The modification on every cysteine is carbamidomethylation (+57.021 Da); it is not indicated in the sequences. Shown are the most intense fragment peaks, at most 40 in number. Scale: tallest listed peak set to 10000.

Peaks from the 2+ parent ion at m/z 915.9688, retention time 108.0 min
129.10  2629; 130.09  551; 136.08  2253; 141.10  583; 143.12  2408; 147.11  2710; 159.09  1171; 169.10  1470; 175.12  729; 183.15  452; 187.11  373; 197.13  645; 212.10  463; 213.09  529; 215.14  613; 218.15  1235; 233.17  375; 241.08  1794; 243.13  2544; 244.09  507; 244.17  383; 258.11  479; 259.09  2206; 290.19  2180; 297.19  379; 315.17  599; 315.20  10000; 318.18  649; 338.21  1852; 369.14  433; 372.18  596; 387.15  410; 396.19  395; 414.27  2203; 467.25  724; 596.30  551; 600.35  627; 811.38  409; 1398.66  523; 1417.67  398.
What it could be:
  (pyro)-QIIEEQSGSYIWVPAK [almost certain]
PTMs: cyclisation to pyroglutamate on the N-terminus
Precursor mass error: +1.7 ppm
Share of listed intensity explained: 78%
Cleavages seen: 8 of 15
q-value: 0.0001
Protein match: Disks large homolog 1 (DLG1, Q12959)
Residues: 886-901
Neutral mass: 1829.923 Da
Stretches of unproven order: Q1-I3, E5-S7, G8-I11
Peak annotations: y3 315.20; y1 147.11; y1-18 129.10; internal-IE 243.13; immonium Y 136.08; internal-EE 259.09; y4 414.27; b3 338.21; internal-EE-18 241.08; internal-PA 169.10; y2 218.15; immonium W 159.09; b4 467.25; a2 197.13; y5 600.35; internal-IE-28 215.14; internal-IEE 372.18; internal-PA-28 141.10; y1-17 130.09; internal-EQ 258.11; internal-EEQ-18 369.14; internal-EEQ 387.15; b7 811.38; b12 1417.67; y3-18 297.19

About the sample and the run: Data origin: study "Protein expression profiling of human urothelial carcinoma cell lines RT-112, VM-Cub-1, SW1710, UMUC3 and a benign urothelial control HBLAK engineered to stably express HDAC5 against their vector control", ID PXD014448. Sample source (organism): Homo sapiens. Sample conditions: strain: RT-112; material: cultured cells; genotype: HDAC5 overexpression (lentiviral); health: urothelial carcinoma; medium: DMEM GlutaMAX with 10% fetal calf serum. The protein sample was treated with trypsin for digestion. Acquired on Q Exactive with HCD.